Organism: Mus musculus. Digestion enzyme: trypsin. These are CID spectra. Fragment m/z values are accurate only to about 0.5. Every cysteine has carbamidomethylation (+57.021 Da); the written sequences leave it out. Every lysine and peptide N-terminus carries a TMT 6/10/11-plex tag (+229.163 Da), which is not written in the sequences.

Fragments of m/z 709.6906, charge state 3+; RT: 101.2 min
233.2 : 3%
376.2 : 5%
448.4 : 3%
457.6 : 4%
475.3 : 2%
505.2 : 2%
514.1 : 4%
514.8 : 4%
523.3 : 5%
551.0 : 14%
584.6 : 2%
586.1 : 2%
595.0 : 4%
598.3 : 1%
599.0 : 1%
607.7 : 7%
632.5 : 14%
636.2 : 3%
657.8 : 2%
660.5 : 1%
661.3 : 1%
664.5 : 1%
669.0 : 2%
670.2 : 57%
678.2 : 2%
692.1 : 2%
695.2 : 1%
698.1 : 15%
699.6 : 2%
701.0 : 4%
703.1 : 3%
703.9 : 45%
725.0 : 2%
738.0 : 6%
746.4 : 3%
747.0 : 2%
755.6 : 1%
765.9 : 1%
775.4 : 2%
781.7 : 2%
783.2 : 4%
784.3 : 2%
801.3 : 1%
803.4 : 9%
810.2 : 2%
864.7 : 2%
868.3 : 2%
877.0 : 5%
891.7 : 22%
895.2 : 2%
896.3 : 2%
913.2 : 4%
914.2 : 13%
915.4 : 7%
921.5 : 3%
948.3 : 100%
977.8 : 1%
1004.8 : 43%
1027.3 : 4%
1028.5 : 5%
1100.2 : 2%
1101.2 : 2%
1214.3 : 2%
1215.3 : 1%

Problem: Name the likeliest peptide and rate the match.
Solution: NYEFMWNPHLGYILT (very strong)

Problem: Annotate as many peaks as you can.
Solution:
m/z 948.3: b13(2+)
m/z 703.9: precursor-H2O(3+)
m/z 1004.8: b14(2+)
m/z 891.7: b12(2+)
m/z 551.0: b6(2+)
m/z 914.2: b5
m/z 1027.3: y9
m/z 783.2: b4
m/z 913.2: y8
m/z 514.1: y9(2+)
m/z 746.4: y12(2+)
m/z 636.2: b3
m/z 1100.2: b6
m/z 784.3: b4+i
m/z 1101.2: b6+i

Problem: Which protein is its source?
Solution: Creatine kinase B-type (Ckb, Q04447), residues 268 to 282.